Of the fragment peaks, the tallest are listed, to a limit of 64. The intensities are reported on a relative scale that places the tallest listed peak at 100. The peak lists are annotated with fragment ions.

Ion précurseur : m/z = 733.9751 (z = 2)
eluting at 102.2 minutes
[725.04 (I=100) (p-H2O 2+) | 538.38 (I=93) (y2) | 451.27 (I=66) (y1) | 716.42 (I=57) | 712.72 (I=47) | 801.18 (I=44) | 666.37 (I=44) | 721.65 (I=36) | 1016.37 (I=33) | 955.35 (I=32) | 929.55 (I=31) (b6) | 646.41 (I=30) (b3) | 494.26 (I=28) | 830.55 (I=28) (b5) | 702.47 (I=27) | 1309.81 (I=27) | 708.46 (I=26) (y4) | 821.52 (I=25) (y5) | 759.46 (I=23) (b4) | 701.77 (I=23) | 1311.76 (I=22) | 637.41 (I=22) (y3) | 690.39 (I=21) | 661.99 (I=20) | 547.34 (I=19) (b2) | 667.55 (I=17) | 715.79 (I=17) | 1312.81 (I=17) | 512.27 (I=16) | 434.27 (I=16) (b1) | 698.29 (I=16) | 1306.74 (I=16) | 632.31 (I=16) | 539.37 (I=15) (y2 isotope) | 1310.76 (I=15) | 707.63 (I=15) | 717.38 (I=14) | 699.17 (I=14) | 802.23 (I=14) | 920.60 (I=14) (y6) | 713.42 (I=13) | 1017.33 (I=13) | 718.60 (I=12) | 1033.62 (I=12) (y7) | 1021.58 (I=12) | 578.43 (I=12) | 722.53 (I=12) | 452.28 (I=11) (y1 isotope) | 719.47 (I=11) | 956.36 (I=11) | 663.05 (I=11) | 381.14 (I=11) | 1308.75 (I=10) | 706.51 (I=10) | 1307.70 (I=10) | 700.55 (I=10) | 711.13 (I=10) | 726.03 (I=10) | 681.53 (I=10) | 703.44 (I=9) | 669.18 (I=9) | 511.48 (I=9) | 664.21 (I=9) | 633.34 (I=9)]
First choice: (tmtpro)-ELVLAVSK(tmtpro)
P(correct): 0.99
Modifications: a TMTpro tag on the N-terminus and a TMTpro tag on K8 | Chemical formula: C55[13C]14H121N11[15N]4O18 | Precursor mass error: -0.6 ppm | Explained intensity: 38% | Species: Homo sapiens | Stretches of unproven order: none

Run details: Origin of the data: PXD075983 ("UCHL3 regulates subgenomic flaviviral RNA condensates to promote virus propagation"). The material is from Homo sapiens. The study asks which host proteins associate with Zika virus subgenomic flaviviral RNA (sfRNA) during infection. HEK293 cells expressing a BoxB-tagged sfRNA or a control RNA motif together with the BASU biotin ligase were infected with Zika virus or mock-infected, and biotinylated proteins were captured on streptavidin and quantified by isobaric-labelled LC-MS/MS. Biotin-labelled proteins captured on streptavidin magnetic beads, eluted by boiling, digested, TMT labelled, peptides fractionated; LC-MS/MS on Q Exactive Orbitrap. Sample conditions: strain: HEK293; material: streptavidin pulldown of cell lysate; extract: biotinylated proteins (BASU proximity labelling, streptavidin enrichment); mixed conditions: ZIKV sfRNA-BoxB or control RNA motif, Zika virus or mock infection. Proteins were subjected to digestion with trypsin. Instrument: Q Exactive HF (fragmentation by CID). MS2 resolution: low (0.5 m/z tolerance).